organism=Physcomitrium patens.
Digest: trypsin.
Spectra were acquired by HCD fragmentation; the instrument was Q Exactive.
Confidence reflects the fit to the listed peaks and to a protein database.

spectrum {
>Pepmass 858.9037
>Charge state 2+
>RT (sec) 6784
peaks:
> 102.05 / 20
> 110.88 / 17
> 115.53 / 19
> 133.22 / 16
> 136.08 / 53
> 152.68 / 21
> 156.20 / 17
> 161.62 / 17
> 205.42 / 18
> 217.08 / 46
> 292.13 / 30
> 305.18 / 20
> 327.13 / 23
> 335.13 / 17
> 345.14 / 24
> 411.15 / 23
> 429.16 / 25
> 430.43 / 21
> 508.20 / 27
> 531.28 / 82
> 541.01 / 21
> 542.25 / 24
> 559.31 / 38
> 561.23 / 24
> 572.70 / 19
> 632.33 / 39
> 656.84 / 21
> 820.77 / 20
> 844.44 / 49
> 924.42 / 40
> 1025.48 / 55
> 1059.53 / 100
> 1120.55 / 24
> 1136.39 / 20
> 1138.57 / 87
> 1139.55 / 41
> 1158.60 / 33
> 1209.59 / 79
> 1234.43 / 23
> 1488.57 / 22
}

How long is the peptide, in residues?
The peptide has 16 residues.

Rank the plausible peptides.
TDAGYALTYETPEGTK
Match probability: 99%

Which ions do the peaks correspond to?
imm E	102.05
imm Y	136.08
b2	217.08
AGY internal	292.13
y3	305.18
b4-H2O	327.13
b4	345.14
b5	508.20
y5	531.28
b6-H2O	561.23
y6	632.33
y8	924.42
y9	1025.48
y10-H2O	1120.55
y10	1138.57
y11	1209.59
Likely co-fragmented peptide: ESETLVGGTPTSPIDSK [z=2] - y5 559.31, y8 844.44, y11 1059.53, y12 1158.60